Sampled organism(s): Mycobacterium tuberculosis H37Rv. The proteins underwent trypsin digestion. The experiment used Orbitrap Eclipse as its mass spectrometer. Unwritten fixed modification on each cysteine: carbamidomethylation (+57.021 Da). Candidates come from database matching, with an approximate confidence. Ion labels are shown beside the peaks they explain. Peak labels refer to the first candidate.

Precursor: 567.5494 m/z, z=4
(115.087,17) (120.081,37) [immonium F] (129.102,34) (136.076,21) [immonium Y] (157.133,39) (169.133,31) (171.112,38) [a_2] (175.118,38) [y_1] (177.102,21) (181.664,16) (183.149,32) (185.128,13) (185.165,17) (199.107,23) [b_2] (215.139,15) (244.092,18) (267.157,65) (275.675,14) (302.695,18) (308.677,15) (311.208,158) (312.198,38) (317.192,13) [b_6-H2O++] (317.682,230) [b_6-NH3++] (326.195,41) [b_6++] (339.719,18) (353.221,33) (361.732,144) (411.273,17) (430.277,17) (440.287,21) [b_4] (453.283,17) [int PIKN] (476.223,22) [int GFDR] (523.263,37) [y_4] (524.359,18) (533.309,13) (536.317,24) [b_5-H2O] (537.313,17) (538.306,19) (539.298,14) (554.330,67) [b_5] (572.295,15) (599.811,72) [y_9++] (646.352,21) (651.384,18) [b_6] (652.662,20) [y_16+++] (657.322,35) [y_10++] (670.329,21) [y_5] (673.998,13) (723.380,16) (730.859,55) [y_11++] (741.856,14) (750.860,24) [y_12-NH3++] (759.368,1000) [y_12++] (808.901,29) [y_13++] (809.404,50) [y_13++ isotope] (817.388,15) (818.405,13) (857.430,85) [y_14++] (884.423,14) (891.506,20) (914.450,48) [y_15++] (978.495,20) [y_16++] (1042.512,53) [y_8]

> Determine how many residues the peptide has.
19 residues.

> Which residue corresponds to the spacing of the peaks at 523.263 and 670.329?
Observed difference: 147.066. Matching residue: phenylalanine (F). Residue mass: 147.068.

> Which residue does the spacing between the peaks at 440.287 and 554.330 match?
It works out to 114.043, which fits asparagine (N) (residue mass 114.043).

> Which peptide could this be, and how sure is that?
TPIKNPVGFDRPQFFGQYR [almost certain]

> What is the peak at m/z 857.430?
That's y_14++ at m/z 857.430, in other words the last 14 residues (PVGFDRPQFFGQYR), charge 2+.